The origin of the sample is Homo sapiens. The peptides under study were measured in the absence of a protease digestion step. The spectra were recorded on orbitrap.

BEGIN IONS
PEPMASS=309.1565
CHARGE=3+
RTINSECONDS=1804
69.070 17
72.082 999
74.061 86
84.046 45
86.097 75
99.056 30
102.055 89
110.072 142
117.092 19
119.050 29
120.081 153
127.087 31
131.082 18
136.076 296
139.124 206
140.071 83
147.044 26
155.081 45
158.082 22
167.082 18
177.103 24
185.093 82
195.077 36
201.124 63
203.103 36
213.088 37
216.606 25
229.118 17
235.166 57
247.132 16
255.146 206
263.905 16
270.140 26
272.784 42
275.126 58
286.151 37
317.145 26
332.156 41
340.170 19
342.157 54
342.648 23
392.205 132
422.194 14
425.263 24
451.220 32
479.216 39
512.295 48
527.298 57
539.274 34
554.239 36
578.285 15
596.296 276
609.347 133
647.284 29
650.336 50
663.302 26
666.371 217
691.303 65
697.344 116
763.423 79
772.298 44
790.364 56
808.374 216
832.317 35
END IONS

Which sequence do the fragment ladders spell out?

The uncharged mass of the precursor at m/z 309.1565 (3+) is 924.448 Da.

y series from the C-terminal end, starting value H2O + H+ (19.018):
y2 255.146: +236.128 = perhaps H + V (order unknown)
y3 392.205: +137.059 = H
y4 539.274: +147.069 = F
y5 596.296: +57.022 = G
y6 697.344: +101.048 = T
The whole peptide (MH+) lies 228.11 above the last y ion, matching perhaps D + L/I, or E + V, or M + P (order unknown)

Here is the b series, read from the N-terminus and starting from a proton (1.007):
b2 229.118: +228.111 = perhaps D + L/I, or E + V, or M + P (order unknown)
b? 808.374: +579.256 = an open gap
From the last b ion up to MH+ less water: 99.07 = V

b 808.374 plus y 255.146 differs from the neutral mass plus two protons by 137.06 = H

Reading, N- to C-terminus: <228.111>TGFHHV (unresolved stretches are given as masses).

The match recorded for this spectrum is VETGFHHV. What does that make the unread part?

The gap of 228.111 is VE, calculated 228.111.
Peptide mass: 924.445 Da (calculated).

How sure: 99%
Fragment matches: 72.08 is immonium V, 74.06 is immonium T, 84.05 is immonium E-H2O, 102.06 is immonium E, 110.07 is immonium H, 120.08 is immonium F, 201.12 is a2, 229.12 is b2, 247.13 is int. HH-CO, 255.15 is y2, 270.14 is y4 2+, 275.13 is int. HH, 340.17 is y6-H2O 2+, 342.16 is int. GFH, 392.21 is y3, 422.19 is int. FHH, 479.22 is int. GFHH, 539.27 is y4, 596.30 is y5, 697.34 is y6, 790.36 is b7-H2O, 808.37 is b7